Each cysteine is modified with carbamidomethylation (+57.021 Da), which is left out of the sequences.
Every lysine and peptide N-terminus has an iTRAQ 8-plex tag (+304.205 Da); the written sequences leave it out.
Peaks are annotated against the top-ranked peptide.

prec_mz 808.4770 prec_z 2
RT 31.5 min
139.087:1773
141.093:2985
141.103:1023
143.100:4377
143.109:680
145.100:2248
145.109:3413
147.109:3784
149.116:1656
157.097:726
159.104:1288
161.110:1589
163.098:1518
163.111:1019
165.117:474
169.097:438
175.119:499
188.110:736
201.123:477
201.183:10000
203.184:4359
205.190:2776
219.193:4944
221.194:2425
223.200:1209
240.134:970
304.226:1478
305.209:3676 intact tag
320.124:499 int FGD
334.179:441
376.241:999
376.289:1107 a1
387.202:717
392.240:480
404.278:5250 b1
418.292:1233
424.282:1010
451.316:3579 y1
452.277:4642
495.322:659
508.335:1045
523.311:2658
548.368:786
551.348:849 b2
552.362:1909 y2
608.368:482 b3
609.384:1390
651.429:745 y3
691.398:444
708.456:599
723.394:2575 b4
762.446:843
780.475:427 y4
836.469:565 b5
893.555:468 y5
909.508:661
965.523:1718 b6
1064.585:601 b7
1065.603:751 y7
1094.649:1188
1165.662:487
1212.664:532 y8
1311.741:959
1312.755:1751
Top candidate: VFGDIEVTK 0.99
Mods: only the fixed ones | Elemental formula: C60[13C]14H122N16[15N]2O21 | Matched intensity: 24% | Bonds covered: 8 of 8 | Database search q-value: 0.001 | Protein: Ferredoxin (MAE_00030, B0JFN1) | Protein positions: 87-95

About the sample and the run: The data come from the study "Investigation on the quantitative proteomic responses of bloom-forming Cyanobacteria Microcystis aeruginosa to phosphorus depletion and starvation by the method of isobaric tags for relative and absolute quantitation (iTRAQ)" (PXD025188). The sample originates from Microcystis aeruginosa. Conditions of this sample: strain: FACHB-905; material: cells; medium: BG-11 with varied phosphorus; time: 7 days; mixed conditions: phosphorus 5.4 mg/L (2 replicates), 0.054 mg/L (3 replicates), 0 mg/L (3 replicates); fraction: SCX fraction 6. The sample was digested using trypsin. Acquisition details: instrument Q Exactive HF, fragmentation HCD.